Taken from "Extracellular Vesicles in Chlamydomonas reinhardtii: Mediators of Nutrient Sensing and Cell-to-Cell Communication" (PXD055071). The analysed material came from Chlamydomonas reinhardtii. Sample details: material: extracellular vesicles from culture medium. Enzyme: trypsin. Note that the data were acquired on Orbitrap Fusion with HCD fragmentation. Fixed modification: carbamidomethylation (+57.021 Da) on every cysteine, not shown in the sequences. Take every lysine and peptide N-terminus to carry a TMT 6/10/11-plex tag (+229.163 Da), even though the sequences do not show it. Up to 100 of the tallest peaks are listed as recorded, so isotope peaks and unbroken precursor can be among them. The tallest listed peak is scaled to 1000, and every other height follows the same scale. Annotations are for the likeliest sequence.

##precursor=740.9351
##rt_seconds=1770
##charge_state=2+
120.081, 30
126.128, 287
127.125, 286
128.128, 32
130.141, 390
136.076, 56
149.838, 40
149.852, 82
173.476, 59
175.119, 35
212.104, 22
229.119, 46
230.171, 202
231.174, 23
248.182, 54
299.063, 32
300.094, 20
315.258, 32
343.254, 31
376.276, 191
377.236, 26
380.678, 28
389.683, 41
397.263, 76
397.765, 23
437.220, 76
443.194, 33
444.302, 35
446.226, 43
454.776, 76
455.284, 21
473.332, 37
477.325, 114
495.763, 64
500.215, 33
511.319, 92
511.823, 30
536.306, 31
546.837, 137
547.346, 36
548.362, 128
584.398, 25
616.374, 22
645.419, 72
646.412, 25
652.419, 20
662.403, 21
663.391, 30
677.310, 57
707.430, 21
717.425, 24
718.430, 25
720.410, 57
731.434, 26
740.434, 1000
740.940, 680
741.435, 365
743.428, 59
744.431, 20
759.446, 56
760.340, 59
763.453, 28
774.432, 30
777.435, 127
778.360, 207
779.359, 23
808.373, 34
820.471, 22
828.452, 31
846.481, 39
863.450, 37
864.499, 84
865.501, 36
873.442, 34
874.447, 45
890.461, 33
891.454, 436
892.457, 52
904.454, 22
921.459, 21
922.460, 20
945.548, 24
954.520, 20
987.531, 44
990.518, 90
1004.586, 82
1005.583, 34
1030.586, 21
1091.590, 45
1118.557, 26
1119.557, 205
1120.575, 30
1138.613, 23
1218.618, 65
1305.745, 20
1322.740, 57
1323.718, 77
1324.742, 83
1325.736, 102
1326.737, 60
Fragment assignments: 376.276 is y1 +K; 536.306 is y2 +C; 1138.613 is y7; 343.254 is b1 +I; 584.398 is b3 +IQ; 315.258 is a1; 120.081 is Imm-F; 230.171 is tag ion; 126.128 is reporter; 127.125 is reporter; 128.128 is reporter; 130.141 is reporter; 231.174 is tag ion 13C
Candidate sequences:
1. IIQVFDCK (90%)
Elemental formula: C62[13C]8H115N13[15N]2O17S; Calculated mass: 1479.8525 Da; Error: +2.1 ppm; Share of listed intensity explained: 19%; Backbone bonds with an ion: 4 of 7; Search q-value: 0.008; Protein's organism: Chlamydomonas reinhardtii; Measured neutral mass: 1479.856 Da